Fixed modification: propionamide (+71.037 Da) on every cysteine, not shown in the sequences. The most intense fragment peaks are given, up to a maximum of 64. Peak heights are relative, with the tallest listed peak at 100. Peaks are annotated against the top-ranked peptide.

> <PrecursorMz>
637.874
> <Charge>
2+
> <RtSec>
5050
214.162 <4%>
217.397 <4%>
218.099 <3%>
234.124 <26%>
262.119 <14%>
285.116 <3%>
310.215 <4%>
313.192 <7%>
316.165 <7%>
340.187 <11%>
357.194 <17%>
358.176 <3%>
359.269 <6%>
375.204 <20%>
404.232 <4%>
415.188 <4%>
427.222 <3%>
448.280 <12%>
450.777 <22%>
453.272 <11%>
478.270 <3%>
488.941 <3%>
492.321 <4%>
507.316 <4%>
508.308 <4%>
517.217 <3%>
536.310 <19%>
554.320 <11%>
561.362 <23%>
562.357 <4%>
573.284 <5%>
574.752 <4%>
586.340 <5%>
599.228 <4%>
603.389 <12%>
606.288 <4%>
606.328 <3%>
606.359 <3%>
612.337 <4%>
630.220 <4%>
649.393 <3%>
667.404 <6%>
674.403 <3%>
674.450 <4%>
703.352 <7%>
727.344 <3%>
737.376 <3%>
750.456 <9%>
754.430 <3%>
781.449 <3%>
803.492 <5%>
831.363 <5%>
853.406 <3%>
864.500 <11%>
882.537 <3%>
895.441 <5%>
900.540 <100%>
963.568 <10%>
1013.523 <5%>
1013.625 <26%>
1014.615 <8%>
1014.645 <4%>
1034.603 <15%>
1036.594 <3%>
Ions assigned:
- a2, 234.12
- b2, 262.12
- int. LPE, 340.19
- b3-H2O, 357.19
- b3-NH3, 358.18
- b3, 375.20
- y4, 448.28
- y8²⁺, 450.78
- int. LPEI, 453.27
- y9²⁺, 507.32
- int. PEIIT, 554.32
- y5, 561.36
- int. PEIITL, 667.40
- y6, 674.45
- y7, 803.49
- y8-H2O, 882.54
- y8, 900.54
- y9, 1013.63
Putative IDs:
* NFLPEIITLSK - 0.99
Formula: C60H99N13O17; Monoisotopic mass: 1273.7282 Da; Explained intensity: 57%; Bonds covered: 6 of 10; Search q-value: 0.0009; Protein: Cytoplasmic dynein 1 heavy chain 1 (DYNC1H1, Q14204); Position in protein: 738-748; Protein's organism: Homo sapiens

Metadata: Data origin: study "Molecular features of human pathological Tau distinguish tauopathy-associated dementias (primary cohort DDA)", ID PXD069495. The sample comes from Homo sapiens. Sample conditions: material: cerebral cortex; clinical group: Alzheimer disease; extract: sarkosyl-insoluble fraction. Cleavage enzyme: trypsin. Measurements were performed with timsTOF Pro as the instrument.